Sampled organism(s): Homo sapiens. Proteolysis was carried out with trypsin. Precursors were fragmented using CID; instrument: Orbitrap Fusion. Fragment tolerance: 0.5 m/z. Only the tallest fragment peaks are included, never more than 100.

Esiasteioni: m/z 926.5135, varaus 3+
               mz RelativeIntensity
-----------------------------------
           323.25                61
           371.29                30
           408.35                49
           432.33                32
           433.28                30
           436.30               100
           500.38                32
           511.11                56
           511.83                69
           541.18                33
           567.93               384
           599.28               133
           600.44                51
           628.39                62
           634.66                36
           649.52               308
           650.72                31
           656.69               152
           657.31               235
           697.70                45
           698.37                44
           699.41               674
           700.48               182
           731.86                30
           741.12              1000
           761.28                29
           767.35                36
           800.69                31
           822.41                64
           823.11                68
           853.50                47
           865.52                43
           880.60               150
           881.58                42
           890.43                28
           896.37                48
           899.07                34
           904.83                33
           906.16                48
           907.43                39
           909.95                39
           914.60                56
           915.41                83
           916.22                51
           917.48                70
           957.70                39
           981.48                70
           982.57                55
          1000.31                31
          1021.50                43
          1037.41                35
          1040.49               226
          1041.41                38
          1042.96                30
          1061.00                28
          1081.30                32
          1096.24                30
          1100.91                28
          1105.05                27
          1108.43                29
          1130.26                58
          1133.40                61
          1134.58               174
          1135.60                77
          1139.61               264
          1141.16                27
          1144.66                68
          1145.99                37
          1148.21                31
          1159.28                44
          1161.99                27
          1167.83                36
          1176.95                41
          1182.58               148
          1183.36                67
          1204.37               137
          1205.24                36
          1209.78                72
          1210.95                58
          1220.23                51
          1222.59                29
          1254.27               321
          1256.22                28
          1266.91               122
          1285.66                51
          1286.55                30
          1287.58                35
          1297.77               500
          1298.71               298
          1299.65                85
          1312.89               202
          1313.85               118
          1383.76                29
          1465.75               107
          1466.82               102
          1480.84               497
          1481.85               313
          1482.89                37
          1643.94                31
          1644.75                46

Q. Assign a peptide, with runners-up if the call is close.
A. [+229.1629]-AMPVAPGPALYPAPAYTPELGLVPR
ID confidence: confident, 99%
Also possible: -

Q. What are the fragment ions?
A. 741.12: y14²⁺, 699.41: b5, 1297.77: b11, 1480.84: y14, 567.93: b10²⁺, 1481.85: y14 M+1, 649.52: b11²⁺, 1298.71: b11 M+1, 657.31: y12²⁺, 1040.49: y20²⁺, 1312.89: y12, 700.48: b5 M+1, 1134.58: b10, 880.60: y8, 1204.37: b22²⁺, 1313.85: y12 M+1, 1465.75: b13, 1466.82: b13 M+1, 1135.60: b10 M+1, 981.48: y9, 1144.66: y10, 628.39: b4, 914.60: y17²⁺, 982.57: y9 M+1, 853.50: b7, 1021.50: b9, 881.58: y8 M+1, 432.33: b2, 1643.94: y15, 371.29: y3, 1383.76: y13

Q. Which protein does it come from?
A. Tyrosine-protein phosphatase non-receptor type 23 (PTPN23, Q9H3S7), residues 812 to 836.

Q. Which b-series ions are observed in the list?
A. b2, b4, b5, b7, b9, b10, b11, b13 and b22.